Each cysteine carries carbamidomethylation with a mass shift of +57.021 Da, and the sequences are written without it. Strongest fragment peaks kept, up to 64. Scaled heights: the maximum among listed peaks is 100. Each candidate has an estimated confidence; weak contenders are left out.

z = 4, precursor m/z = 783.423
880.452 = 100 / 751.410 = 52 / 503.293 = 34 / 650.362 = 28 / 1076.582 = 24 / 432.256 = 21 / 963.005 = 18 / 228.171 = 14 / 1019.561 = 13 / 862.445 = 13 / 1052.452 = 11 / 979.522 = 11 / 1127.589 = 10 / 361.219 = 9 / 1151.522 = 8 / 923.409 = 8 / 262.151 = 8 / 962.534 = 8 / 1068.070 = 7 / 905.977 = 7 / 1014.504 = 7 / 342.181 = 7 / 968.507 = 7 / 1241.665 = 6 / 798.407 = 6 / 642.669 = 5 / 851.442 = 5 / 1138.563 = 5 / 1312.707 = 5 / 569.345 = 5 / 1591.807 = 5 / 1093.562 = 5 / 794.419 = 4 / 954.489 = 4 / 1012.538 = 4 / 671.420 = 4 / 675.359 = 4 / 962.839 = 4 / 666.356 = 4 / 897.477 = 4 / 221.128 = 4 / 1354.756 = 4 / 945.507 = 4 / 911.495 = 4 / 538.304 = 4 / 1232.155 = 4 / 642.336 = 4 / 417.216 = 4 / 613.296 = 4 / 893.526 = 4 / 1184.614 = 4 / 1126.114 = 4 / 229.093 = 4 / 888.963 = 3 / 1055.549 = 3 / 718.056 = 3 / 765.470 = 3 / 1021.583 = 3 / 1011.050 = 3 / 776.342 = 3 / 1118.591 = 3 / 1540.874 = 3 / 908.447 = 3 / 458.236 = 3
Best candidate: VKPPFPVQQGYLGKPTSVNNVETFAAVSR, probability 99%
Modifications: none
Formula: C143H224N38O41
Calculated mass: 3129.6611 Da
Cleavages seen: 18 of 28
Organism: Cupriavidus necator
Precursor neutral mass: 3129.663 Da
Stretches of unproven order: V1-K2, P3-F5, P6-V7, G10-Y11, G13-K14, P15-V18, S28-R29
Matched peaks: [(262.151, "y2"), (361.219, "y3"), (432.256, "y4"), (503.293, "y5"), (650.362, "y6"), (751.410, "y7"), (880.452, "y8"), (979.522, "y9"), (1093.562, "y10"), (1591.807, "y15"), (888.963, "y17++"), (945.507, "y18++"), (1055.549, "y20++"), (968.507, "y27+++"), (228.171, "b2"), (569.345, "b5"), (765.470, "b7"), (893.526, "b8"), (1021.583, "b9"), (1241.665, "b11"), (1354.756, "b12"), (962.534, "b18++"), (1019.561, "b19++"), (1076.582, "b20++"), (718.056, "b20+++"), (1126.114, "b21++"), (862.445, "y8-H2O"), (851.442, "y16-H2O++"), (1011.050, "b19-NH3++"), (1068.070, "b20-NH3++"), (1232.155, "b23-H2O++"), (229.093, "int(NN)"), (342.181, "int(PPF)"), (538.304, "int(PPFPV)"), (613.296, "int(PTSVNN)"), (666.356, "int(PPFPVQ)")]

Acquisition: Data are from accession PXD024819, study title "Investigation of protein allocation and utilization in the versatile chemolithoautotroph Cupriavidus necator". Sample source (organism): Cupriavidus necator H16. Proteolysis: trypsin. Fragment spectra were generated by HCD and measured on Q Exactive HF.